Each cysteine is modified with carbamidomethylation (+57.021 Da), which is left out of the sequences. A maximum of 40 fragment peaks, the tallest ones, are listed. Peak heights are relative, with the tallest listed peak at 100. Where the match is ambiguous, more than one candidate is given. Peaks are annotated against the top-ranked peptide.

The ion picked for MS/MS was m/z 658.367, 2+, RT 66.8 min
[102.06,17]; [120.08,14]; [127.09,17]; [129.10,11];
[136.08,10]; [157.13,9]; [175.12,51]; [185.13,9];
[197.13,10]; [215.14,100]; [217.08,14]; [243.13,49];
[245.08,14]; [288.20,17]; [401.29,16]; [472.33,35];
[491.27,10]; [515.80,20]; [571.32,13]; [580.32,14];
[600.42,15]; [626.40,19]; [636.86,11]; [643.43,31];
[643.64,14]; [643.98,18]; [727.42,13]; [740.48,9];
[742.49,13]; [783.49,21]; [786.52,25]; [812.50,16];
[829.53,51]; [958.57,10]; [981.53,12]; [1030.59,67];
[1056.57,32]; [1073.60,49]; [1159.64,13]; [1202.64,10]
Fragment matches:
175.12	y1
288.20	y2
401.29	y3
472.33	y4
600.42	y5
786.52	y7
1073.60	y9
1202.64	y10
243.13	b2
1056.57	y9-NH3
215.14	a2
157.13	int AL-CO
185.13	int AL
102.06	immonium E
Interpretation: IENE(+43.99)SVKALLR (prob. 90%)
Elemental formula: C56H98N16O20 | Intensity explained: 48% | Measured neutral mass: 1314.719 Da | Order taken from the database: N3-E4, S5-V6

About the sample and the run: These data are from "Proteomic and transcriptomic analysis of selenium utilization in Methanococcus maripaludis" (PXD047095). The sample was prepared from Methanococcus maripaludis. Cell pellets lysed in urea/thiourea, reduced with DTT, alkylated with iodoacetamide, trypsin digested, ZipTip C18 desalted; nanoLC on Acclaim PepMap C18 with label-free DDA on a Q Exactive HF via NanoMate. The sample: strain: JJ (DSM 2067); genome: CP026606; material: cells; medium: McSe medium. Enzyme used for proteolysis: trypsin. Fragmentation used: HCD.